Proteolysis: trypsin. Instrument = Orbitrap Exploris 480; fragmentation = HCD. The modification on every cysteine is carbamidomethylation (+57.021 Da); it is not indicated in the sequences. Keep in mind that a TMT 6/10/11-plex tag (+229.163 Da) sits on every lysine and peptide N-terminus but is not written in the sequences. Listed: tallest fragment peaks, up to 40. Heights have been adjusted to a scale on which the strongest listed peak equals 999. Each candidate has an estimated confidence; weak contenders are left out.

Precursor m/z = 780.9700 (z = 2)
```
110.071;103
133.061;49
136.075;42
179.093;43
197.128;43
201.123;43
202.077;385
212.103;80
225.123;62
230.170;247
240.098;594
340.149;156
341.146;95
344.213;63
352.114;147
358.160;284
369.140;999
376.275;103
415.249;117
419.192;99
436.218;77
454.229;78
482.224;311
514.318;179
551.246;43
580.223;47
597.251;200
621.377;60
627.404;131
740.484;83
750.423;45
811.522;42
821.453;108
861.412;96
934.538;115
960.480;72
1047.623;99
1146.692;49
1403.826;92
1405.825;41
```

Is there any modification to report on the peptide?
No modifications to list.

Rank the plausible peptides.
NAVIIAETSGK
Match probability: 0.99

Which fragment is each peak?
[(230.170, "cleaved tag"), (514.318, "b3"), (627.404, "b4"), (415.249, "b2"), (934.538, "y7"), (821.453, "y6"), (376.275, "y1"), (1047.623, "y8"), (740.484, "b5"), (344.213, "b1"), (621.377, "y4"), (1146.692, "y9"), (750.423, "y5"), (811.522, "b6")]